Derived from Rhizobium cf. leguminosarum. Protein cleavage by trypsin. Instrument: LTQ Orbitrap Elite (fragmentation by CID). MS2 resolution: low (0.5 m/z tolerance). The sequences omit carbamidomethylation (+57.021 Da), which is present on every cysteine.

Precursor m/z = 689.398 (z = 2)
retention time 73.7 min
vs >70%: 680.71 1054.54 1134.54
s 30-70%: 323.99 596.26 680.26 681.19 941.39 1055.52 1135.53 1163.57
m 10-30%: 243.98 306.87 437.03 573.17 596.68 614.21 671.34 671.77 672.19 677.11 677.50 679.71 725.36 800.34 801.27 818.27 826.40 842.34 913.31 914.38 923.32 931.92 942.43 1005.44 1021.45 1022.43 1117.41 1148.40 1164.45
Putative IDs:
* WHIDTGLVVIPK: more likely than not
* WHLDTGLVVIPK: less likely
Leucine and isoleucine cannot be told apart here.
Precursor neutral mass: 1376.781 Da
Fragment matches (first sequence):
243.98: y2
323.99: b2
437.03: b3
596.26: y11(2+)
680.71: parent-H2O(2+)
725.36: y7
826.40: y8
941.39: y9
942.43: y9 isotope
1021.45: b9
1022.43: b9 isotope
1054.54: y10
1055.52: y10 isotope
1134.54: b10
1135.53: b10 isotope